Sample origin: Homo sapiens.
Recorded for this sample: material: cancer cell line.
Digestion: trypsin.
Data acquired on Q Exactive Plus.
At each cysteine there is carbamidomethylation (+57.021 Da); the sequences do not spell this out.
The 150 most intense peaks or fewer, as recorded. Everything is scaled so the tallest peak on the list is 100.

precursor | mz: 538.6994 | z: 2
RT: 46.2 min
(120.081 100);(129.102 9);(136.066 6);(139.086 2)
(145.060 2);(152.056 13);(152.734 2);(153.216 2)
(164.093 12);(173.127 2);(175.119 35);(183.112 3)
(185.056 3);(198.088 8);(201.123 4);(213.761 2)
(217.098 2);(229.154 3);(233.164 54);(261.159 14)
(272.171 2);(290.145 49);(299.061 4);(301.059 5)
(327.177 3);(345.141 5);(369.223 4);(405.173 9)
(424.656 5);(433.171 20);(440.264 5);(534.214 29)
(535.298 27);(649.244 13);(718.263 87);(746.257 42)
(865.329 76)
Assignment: LFS[+79.9663]DEDDR
Est. probability: 99%
Alternative assignments: nothing close
Molecular formula: C41H62N11O21P
Mass error: -1.6 ppm
Matched intensity: 73%
Bond coverage: 6 of 7
Taxon: Homo sapiens
Neutral mass: 1075.384 Da
Residues the ladder does not order: L1-F2
What each peak is: 120.08 imm(F), 175.12 y1, 233.16 a2, 261.16 b2, 290.15 y2, 405.17 y3, 433.17 y7-98^2, 534.21 y4, 649.24 y5, 718.26 y6-98, 865.33 y7-98